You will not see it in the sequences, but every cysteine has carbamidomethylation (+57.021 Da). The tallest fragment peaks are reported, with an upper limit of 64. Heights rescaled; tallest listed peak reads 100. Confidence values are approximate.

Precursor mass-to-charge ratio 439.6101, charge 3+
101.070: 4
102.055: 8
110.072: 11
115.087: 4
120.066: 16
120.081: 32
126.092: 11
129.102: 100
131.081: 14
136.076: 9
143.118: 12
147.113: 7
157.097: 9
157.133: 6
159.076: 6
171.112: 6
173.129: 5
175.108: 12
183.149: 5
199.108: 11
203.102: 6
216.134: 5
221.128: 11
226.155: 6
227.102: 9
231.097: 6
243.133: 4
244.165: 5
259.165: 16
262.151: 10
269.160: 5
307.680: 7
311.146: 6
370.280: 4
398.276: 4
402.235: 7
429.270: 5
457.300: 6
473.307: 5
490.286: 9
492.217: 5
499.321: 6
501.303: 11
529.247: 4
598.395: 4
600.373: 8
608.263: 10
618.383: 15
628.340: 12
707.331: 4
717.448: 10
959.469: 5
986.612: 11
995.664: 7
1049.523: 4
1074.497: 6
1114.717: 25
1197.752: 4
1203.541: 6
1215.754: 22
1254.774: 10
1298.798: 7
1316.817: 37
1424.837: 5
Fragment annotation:
102.055  y(1)-H2O
120.066  y(1)
157.097  b(3)-H2O 2+
175.108  a(2)
203.102  b(2)
231.097  y(2)-H2O
370.280  internal KKI
398.276  internal KAVV
402.235  b(4)
473.307  a(5)
490.286  y(4)
499.321  internal KKIE
501.303  b(5)
600.373  b(6)
618.383  y(5)
717.448  y(6)
986.612  y(9)
1114.717  y(10)
1197.752  b(11)
1215.754  y(11)
1316.817  parent
Interpretation: TTKAVVVKKIET, probability 0.99
Modifications: none | Calculated mass: 1315.8075 Da | Error: +0.7 ppm | Matched intensity: 36% | Protein match: Keratin, type II cytoskeletal 8 (Krt8, P11679) | Location: 464-475 | Neutral mass: 1315.808 Da

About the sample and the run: Biological source: Mus musculus. The experiment did not involve protease digestion of the sample. What were the spectra measured on? Q Exactive.